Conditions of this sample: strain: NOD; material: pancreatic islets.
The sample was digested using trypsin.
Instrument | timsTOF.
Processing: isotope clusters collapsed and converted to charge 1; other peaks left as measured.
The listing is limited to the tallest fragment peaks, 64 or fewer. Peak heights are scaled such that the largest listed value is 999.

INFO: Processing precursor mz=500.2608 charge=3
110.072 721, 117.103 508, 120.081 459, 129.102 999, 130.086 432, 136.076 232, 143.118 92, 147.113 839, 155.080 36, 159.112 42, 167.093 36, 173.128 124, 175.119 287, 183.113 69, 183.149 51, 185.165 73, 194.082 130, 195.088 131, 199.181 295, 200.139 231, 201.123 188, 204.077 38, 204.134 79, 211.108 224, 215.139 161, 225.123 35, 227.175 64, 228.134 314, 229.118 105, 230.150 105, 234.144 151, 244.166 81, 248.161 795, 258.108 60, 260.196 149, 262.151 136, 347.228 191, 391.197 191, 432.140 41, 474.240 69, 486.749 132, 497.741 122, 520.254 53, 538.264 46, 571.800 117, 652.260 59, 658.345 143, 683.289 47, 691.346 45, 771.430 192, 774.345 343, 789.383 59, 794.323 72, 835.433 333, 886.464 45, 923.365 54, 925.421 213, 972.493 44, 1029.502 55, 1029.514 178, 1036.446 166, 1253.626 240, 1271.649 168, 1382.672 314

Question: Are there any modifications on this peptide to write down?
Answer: Yes, it carries carbamidomethylation on C8.

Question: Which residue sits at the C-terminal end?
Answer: Lysine [K].

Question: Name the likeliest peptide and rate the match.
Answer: VQELGHGC(cam)SALVTK
Chance of being right: 99%
Competing matches: none found

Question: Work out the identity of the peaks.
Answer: 110.07 (H immonium), 129.10 (y1-H2O), 130.09 (y1-NH3), 147.11 (y1), 167.09 (internal-GH-CO), 173.13 (internal-VT-CO), 183.11 (internal-VT-H2O), 195.09 (internal-GH), 200.14 (a2), 201.12 (internal-VT), 211.11 (b2-NH3), 228.13 (b2), 230.15 (y2-H2O), 248.16 (y2), 258.11 (internal-QE), 347.23 (y3), 486.75 (y9++), 571.80 (y11++), 691.35 (y13-H2O++), 835.43 (y8), 972.49 (y9), 1029.51 (y10), 1253.63 (y12-H2O), 1271.65 (y12), 1382.67 (y13-NH3)